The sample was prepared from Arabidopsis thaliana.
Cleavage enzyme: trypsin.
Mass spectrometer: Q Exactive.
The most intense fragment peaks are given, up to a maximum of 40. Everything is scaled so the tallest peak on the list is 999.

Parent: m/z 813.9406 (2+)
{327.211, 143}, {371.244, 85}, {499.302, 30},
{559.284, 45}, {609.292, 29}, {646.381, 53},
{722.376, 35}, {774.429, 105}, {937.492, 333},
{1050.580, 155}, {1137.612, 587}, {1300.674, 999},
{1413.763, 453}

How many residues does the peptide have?
13 residues.

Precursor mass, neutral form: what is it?
In daltons, 1625.867, from (m/z − 1.00728) × 2.

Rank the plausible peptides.
NVIYSIYQFQPVR - 0.99

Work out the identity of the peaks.
371.244 = y3 | 499.302 = y4 | 774.429 = y6 | 937.492 = y7 | 1050.580 = y8 | 1137.612 = y9 | 1300.674 = y10 | 1413.763 = y11

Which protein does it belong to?
Protein translocase subunit SECA1, chloroplastic (SECA1, Q9SYI0), residues 970 to 982 (other genes whose proteins hold it: 5).

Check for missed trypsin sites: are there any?
It has none.